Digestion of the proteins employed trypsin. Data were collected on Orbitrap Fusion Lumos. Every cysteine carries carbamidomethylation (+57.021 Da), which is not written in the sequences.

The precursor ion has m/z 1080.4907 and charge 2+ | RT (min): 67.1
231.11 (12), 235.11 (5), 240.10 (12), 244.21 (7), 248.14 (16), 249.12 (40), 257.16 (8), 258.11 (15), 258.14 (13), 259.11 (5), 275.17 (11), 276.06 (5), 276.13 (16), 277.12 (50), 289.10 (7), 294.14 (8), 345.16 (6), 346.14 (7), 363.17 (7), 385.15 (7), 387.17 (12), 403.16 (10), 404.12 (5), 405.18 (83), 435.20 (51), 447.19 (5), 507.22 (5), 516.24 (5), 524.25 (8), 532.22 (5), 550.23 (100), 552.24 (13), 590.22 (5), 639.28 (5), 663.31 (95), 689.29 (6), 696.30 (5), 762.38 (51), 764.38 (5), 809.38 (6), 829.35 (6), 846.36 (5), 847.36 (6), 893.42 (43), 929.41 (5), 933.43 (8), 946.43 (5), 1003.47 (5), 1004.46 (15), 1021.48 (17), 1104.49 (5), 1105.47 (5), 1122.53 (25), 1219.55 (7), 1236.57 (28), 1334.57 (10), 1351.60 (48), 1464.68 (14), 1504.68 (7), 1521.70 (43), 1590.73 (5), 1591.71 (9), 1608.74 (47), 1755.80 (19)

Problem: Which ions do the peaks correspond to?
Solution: 235.11: internal FS; 240.10: internal EQ-H2O; 248.14: internal QF-CO; 249.12: a_2; 257.16: y_2-H2O; 258.11: internal EQ; 258.14: y_2-NH3; 259.11: b_2-H2O; 275.17: y_2; 276.06: internal DC; 276.13: internal QF; 277.12: b_2; 289.10: internal CQ; 345.16: internal QFS-H2O; 363.17: internal QFS; 387.17: b_3-H2O; 404.12: internal DCQ; 405.18: b_3; 435.20: y_3; 524.25: a_4; 532.22: y_4-H2O; 550.23: y_4; 552.24: b_4; 639.28: b_5; 663.31: y_5; 696.30: b_6; 762.38: y_6; 809.38: b_7; 893.42: y_7; 933.43: y_16-H2O 2+; 1003.47: y_8-H2O; 1004.46: y_8-NH3; 1021.48: y_8; 1122.53: y_9; 1219.55: y_10-NH3; 1236.57: y_10; 1334.57: y_11-NH3; 1351.60: y_11; 1464.68: y_12; 1504.68: y_13-NH3; 1521.70: y_13; 1590.73: y_14-H2O; 1591.71: y_14-NH3; 1608.74: y_14; 1755.80: y_15

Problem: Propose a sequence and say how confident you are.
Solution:
1) FEQFSGLDNTQMVIDCQK 99%

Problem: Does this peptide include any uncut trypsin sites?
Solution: No missed cleavages.

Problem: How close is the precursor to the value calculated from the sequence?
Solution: The deviation from the calculated m/z of 1080.4904 is +0.2 ppm.

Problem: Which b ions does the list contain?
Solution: b2, b3, b4, b5, b6 and b7.